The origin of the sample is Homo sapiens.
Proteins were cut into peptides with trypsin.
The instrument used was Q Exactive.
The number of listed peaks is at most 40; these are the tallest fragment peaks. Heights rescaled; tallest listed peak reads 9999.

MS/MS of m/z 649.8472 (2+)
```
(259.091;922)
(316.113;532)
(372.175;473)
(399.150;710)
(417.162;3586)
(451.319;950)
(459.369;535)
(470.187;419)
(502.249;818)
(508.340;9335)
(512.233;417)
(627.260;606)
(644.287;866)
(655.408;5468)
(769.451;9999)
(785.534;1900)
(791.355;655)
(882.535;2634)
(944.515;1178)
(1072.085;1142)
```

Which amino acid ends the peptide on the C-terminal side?
Residue: lysine (K).

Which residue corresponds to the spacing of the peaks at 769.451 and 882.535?
gap=113.084; residue=leucine or isoleucine (L/I); residue mass=113.084

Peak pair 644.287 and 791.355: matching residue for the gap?
The residue mass of phenylalanine (F) is 147.068, which matches the gap of 147.068.

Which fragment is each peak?
451.32 y(1) | 508.34 y(2) | 655.41 y(3) | 769.45 y(4) | 882.54 y(5) | 417.16 b(4) | 644.29 b(6) | 791.36 b(7) | 399.15 b(4)-H2O | 512.23 b(5)-H2O | 627.26 b(6)-NH3 | 259.09 internal-EE | 316.11 internal-GEE | 372.18 internal-EEI

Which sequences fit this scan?
1. TGEEINFGK[TMTpro] (prob. 99%)

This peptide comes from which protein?
Double-strand break repair protein MRE11 (MRE11, P49959), residues 408 to 416.

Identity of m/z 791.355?
For m/z 791.355, the assignment is b(7): the first 7 residues (TGEEINF), charge 1+.

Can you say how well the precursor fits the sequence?
We calculate m/z 649.8492, so the error is -3.1 ppm.

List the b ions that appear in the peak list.
b4, b6 and b7.